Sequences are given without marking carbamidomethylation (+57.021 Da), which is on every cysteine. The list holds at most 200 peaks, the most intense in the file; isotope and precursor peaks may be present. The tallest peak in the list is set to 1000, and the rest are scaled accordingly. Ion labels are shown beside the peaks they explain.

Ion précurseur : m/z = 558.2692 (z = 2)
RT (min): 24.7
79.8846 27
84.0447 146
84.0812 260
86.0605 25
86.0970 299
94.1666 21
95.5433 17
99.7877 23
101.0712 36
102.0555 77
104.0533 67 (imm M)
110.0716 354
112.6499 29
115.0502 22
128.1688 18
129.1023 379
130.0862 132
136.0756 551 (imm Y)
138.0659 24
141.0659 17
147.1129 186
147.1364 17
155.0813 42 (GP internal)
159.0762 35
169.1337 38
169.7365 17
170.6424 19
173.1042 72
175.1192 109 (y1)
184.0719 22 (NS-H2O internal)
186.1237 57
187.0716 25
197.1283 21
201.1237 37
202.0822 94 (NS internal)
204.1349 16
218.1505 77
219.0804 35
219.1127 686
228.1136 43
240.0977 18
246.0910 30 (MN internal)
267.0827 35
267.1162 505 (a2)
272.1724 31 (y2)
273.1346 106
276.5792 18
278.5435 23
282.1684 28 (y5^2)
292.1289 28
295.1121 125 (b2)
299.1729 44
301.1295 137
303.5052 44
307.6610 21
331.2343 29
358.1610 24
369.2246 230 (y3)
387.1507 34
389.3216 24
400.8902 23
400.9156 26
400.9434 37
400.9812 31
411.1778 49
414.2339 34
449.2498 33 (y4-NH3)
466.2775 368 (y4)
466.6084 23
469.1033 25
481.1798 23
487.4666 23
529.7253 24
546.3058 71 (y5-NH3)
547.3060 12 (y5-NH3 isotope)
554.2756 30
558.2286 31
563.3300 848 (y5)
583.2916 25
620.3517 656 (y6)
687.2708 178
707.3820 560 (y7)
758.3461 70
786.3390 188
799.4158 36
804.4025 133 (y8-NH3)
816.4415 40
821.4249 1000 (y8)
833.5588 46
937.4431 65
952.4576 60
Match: YMNSGPPPPR
Match confidence: 99%
Mods: none | Elemental formula: C49H74N14O14S | Calculated monoisotopic mass: 1114.5230 Da | Bonds covered: 8 of 9 | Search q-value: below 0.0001 | Source protein: Putative rna binding motif protein 4,lark (G4V7B4) | Taxon: Schistosoma mansoni | Order not fixed by the main ion series: Y1-M2
Probable co-eluting peptide: HYQEEVLAK, 2+, precursor 558.79. Ions: y1 147.1129, y2 218.1505, b2 301.1295, y3 331.2343, b4 558.2286, b5 687.2708, b6 786.3390, y7 816.4415

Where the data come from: Taxon: Schistosoma mansoni. Digest: trypsin.